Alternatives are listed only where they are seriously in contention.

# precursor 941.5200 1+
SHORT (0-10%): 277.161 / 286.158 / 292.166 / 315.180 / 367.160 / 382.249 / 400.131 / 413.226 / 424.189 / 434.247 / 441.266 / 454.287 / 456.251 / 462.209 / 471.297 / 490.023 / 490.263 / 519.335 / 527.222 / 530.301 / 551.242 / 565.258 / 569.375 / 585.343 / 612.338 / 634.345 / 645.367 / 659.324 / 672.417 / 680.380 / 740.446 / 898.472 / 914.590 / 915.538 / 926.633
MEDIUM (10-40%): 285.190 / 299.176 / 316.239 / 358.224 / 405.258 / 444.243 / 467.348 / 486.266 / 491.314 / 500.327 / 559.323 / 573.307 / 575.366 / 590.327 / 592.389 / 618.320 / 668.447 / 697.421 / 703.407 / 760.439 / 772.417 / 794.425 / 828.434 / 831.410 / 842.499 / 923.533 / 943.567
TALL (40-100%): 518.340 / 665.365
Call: IYKIGQGY, secure, 99%
Modified residues: none
Elemental formula: C45H68N10O12
Monoisotopic mass: 940.5018 Da
Mass error: +11.6 ppm
Intensity explained: 36%
Bonds covered: 7 of 7
Source protein: Large ribosomal subunit protein uL3 (RPL3, P39023)
Organism: Homo sapiens
Peaks accounted for:
- 277.16: b2
- 299.18: internal IGQ
- 367.16: y3
- 405.26: b3
- 424.19: y4
- 500.33: b4-H2O
- 518.34: b4
- 519.34: b4 isotope
- 575.37: b5
- 665.37: y6
- 703.41: b6
- 760.44: b7
- 828.43: y7
- 923.53: prec-H2O

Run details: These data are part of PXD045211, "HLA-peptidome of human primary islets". Taxonomy: Homo sapiens. Sample details: material: pancreatic islets; clinical group: non-diabetic donor; treatment: none (untreated); extract: HLA class I-bound peptides (W6/32 immunoprecipitation). Note that the peptides were measured with no protease digestion. Source instrument: timsTOF SCP.